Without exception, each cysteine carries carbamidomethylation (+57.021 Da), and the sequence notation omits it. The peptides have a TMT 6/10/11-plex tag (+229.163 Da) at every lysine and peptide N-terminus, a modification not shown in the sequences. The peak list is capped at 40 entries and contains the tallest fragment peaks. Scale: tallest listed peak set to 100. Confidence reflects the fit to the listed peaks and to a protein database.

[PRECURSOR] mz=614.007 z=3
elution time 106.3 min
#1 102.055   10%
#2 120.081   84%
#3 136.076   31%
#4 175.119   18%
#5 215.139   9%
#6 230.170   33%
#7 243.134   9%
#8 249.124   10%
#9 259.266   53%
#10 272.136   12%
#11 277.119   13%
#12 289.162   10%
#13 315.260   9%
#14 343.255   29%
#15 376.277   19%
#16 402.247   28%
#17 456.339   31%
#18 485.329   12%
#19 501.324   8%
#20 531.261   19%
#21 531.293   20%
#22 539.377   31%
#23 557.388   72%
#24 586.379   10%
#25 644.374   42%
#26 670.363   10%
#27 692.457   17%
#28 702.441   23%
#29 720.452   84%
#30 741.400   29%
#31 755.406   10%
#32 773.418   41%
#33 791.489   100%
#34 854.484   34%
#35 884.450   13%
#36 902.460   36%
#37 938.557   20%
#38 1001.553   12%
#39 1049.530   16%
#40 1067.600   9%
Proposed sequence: LITYAFEELELNR, high, 99%
PTMs: only the fixed ones | Formula: C82[13C]4H135N18[15N]O25 | Monoisotopic mass: 1838.9981 Da | Intensity explained: 81% | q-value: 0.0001 | Organism: Bacillus subtilis | Residues whose order the peaks leave open: none
Peak annotations: 102.055 imm(E); 120.081 imm(F); 136.076 imm(Y); 175.119 y1; 215.139 internal-IT; 230.170 intact tag; 243.134 internal-EL; 249.124 internal-FE-CO; 272.136 y2-NH3; 277.119 internal-FE; 289.162 y2; 315.260 a1; 343.255 b1; 402.247 y3; 456.339 b2; 531.293 y4; 539.377 b3-H2O; 557.388 b3; 644.374 y5; 692.457 a4; 702.441 b4-H2O; 720.452 b4; 755.406 y6-H2O; 773.418 y6; 791.489 b5; 884.450 y7-H2O; 902.460 y7; 938.557 b6; 1049.530 y8; 1067.600 b7

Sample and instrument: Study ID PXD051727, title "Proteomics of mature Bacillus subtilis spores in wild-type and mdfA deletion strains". The sample is from Bacillus subtilis PY79. Sample details: strain: PY79; material: mature spores; extract: high pH reversed-phase peptide fraction; fraction: 4. The peptides come from proteins digested with trypsin. Note that the instrument was Orbitrap Fusion.